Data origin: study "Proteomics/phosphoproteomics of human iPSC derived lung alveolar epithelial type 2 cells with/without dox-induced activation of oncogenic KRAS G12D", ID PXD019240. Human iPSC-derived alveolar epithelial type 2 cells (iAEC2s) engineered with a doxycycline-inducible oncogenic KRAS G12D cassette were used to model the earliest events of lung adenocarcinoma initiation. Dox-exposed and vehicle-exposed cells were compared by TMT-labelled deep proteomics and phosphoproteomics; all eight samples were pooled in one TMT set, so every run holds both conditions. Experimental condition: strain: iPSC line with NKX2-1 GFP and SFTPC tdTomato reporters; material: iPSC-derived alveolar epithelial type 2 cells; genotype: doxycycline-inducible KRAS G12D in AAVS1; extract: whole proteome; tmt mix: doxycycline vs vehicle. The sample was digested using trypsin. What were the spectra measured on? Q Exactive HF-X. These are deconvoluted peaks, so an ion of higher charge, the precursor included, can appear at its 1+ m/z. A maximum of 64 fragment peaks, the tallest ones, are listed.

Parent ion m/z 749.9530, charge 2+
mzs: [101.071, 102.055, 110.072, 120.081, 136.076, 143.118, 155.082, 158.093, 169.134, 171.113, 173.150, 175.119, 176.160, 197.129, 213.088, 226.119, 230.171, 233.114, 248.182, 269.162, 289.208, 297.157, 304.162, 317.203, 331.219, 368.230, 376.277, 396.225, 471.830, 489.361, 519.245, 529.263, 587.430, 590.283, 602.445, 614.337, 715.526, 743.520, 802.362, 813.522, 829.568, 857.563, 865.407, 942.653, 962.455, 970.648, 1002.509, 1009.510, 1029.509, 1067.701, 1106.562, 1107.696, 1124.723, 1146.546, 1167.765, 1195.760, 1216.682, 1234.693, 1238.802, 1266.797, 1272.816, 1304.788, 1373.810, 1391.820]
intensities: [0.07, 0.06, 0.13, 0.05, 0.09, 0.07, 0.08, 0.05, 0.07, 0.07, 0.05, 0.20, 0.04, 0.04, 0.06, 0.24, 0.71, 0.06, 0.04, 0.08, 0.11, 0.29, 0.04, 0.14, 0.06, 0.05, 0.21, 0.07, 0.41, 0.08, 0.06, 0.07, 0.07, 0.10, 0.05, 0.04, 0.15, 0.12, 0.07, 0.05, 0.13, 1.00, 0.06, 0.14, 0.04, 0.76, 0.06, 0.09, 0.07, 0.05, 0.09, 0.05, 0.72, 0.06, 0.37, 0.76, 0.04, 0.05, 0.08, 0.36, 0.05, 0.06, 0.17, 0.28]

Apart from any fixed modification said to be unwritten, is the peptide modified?
Yes, a TMT 6/10/11-plex tag on the N-terminus and a TMT 6/10/11-plex tag on K1.

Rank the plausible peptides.
  [+229.1629]-K[+229.1629]GVNLPGAAVD: confident

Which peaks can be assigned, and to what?
int. AV-CO (143.118); int. PG (155.082); int. AV (171.113); int. PGA (226.119); intact tag (230.171); y_2 (233.114); int. PGAA (297.157); int. PGAAV (396.225); y_6 (529.263); b_1 (587.430); a_3 (715.526); b_3 (743.520); a_4 (829.568); b_4 (857.563); a_5 (942.653); b_5 (970.648); b_6 (1067.701); b_7-NH3 (1107.696); b_7 (1124.723); a_8 (1167.765); b_8 (1195.760); a_9 (1238.802); b_9 (1266.797)

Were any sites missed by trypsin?
1 skipped, after K1.

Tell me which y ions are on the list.
y2 and y6.

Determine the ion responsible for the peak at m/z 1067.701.
The peak at m/z 1067.701 belongs to b_6, i.e. the first 6 residues (KGVNLP), charge 1+.